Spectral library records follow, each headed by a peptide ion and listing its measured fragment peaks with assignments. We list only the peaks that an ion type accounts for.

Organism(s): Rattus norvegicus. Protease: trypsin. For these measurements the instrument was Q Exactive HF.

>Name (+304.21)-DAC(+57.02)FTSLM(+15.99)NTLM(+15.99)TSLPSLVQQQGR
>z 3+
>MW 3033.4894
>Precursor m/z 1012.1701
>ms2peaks
120.081; 17 "Imm-F" | 175.119; 10 "y1+" |
185.092; 9 "internal-PS" | 216.098; 14 "internal-NT" |
232.140; 17 "y2+" | 249.090; 12 "internal-M(+15.99)T" |
261.127; 12 "internal-LM(+15.99)" | 262.086; 17 "internal-M(+15.99)N" |
280.166; 9 "internal-SLP-H2O" | 298.176; 11 "internal-SLP" |
345.123; 16 "internal-M(+15.99)NT-H2O" | 360.199; 14 "y3+" |
363.133; 11 "internal-M(+15.99)NT" | 420.242; 15 "b1+" |
488.258; 19 "y4+" | 491.279; 12 "b2+" |
616.317; 45 "y5+" | 651.310; 38 "b3+" |
715.385; 42 "y6+" | 770.383; 10 "a4+" |
798.378; 58 "b4+" | 828.469; 18 "y7+" |
871.430; 8 "a5+" | 881.415; 23 "b5-H2O+" |
899.425; 78 "b5+" | 915.502; 25 "y8+" |
968.447; 77 "b6-H2O+" | 986.458; 70 "b6+" |
994.543; 10 "y9-H2O+" | 995.529; 25 "y9-NH3+" |
1071.548; 13 "a7+" | 1081.531; 74 "b7-H2O+" |
1099.542; 100 "b7+" | 1125.638; 63 "y10+" |
1182.578; 21 "b8-CH4SO+" | 1212.670; 72 "y11+" |
1228.566; 11 "b8-H2O+" | 1246.578; 72 "b8+" |
1313.719; 75 "y12+" | 1360.619; 23 "b9+" |
1396.756; 40 "y13-CH4SO+" | 1397.669; 19 "b10-CH4SO+" |
1443.657; 86 "b10-H2O+" | 1460.756; 22 "y13+" |
1461.668; 79 "b10+" | 1509.841; 16 "y14-CH4SO+" |
1556.735; 28 "b11-H2O+"
Conf.: very high, 99%

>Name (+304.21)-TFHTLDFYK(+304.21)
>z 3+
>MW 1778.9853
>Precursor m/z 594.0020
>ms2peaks
110.071; 100 "Imm-H" | 120.081; 9 "Imm-F" |
136.076; 4 "Imm-Y" | 305.214; 9 "intact tag" |
330.166; 3 "internal-TLD" | 406.262; 12 "b1+" |
451.320; 37 "y1+" | 525.336; 6 "a2+" |
535.320; 4 "b2-H2O+" | 553.330; 48 "b2+" |
614.383; 22 "y2+" | 662.394; 12 "a3+" |
690.389; 34 "b3+" | 761.452; 17 "y3+" |
763.442; 6 "a4+" | 773.426; 28 "b4-H2O+" |
791.437; 27 "b4+" | 876.478; 19 "y4+" |
886.511; 3 "b5-H2O+" | 989.561; 7 "y5+" |
1001.538; 16 "b6-H2O+" | 1019.548; 29 "b6+" |
1090.608; 3 "y6+" | 1166.619; 3 "b7+"
Conf.: very high, 99%

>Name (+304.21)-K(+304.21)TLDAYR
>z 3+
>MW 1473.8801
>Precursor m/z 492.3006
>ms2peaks
112.087; 6 "Imm-R-NH3" | 136.076; 23 "Imm-Y" |
158.092; 10 "y1-NH3+" | 175.119; 49 "y1+" |
305.215; 15 "intact tag" | 321.156; 7 "y2-NH3+" |
409.219; 100 "y3+" | 524.246; 7 "y4+" |
637.331; 5 "y5+" | 737.516; 11 "b1+" |
738.379; 13 "y6+" | 838.564; 6 "b2+" |
1066.676; 55 "b4+" | 1137.713; 23 "b5+" |
1474.887; 90 "precursor+"
Conf.: very high, 99%

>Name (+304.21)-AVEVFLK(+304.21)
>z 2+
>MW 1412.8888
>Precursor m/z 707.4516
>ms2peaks
120.081; 14 "Imm-F" | 229.118; 3 "internal-VE" |
305.214; 20 "intact tag" | 348.257; 13 "a1+" |
376.252; 32 "b1+" | 447.325; 3 "a2+" |
451.320; 42 "y1+" | 475.320; 19 "b2+" |
564.404; 21 "y2+" | 576.369; 5 "a3+" |
604.362; 41 "b3+" | 675.435; 6 "a4+" |
703.431; 39 "b4+" | 711.473; 30 "y3+" |
810.541; 15 "y4+" | 822.505; 5 "a5+" |
850.499; 36 "b5+" | 935.589; 2 "a6+" |
939.583; 14 "y5+" | 963.584; 21 "b6+" |
1038.653; 12 "y6+" | 1413.901; 100 "precursor+"
Conf.: very high, 99%

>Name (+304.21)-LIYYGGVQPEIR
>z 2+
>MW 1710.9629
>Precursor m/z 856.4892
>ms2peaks
136.076; 1 "Imm-Y" | 158.092; 1 "y1-NH3+" |
175.119; 8 "y1+" | 271.176; 2 "y2-NH3+" |
288.203; 12 "y2+" | 305.214; 6 "intact tag" |
340.186; 1 "internal-PEI" | 390.304; 7 "a1+" |
418.298; 20 "b1+" | 497.272; 7 "y4-NH3+" |
503.388; 2 "a2+" | 514.299; 6 "y4+" |
531.383; 11 "b2+" | 625.332; 1 "y5-NH3+" |
642.357; 2 "y5+" | 666.452; 1 "a3+" |
694.446; 9 "b3+" | 798.448; 2 "y7+" |
914.533; 2 "b5+" | 971.552; 7 "b6+" |
1018.532; 11 "y9+" | 1042.633; 1 "a7+" |
1070.621; 5 "b7+" | 1181.595; 21 "y10+" |
1198.679; 6 "b8+" | 1294.679; 23 "y11+" |
1424.777; 2 "b10+" | 1711.971; 100 "precursor+"
Conf.: very high, 99%

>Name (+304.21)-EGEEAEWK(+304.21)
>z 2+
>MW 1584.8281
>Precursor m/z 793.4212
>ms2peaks
305.214; 9 "intact tag" | 406.262; 4 "a1+" |
434.257; 11 "b1+" | 451.320; 16 "y1+" |
592.327; 2 "a3+" | 620.321; 7 "b3+" |
637.399; 16 "y2+" | 721.369; 2 "a4+" |
749.364; 13 "b4+" | 766.441; 8 "y3+" |
784.415; 4 "precursor-H2O++" | 820.400; 11 "b5+" |
837.479; 8 "y4+" | 921.449; 4 "a6+" |
949.444; 26 "b6+" | 966.522; 5 "y5+" |
1107.527; 4 "a7+" | 1135.522; 9 "b7+" |
1152.586; 9 "y7+" | 1585.831; 100 "precursor+"
Conf.: very high, 99%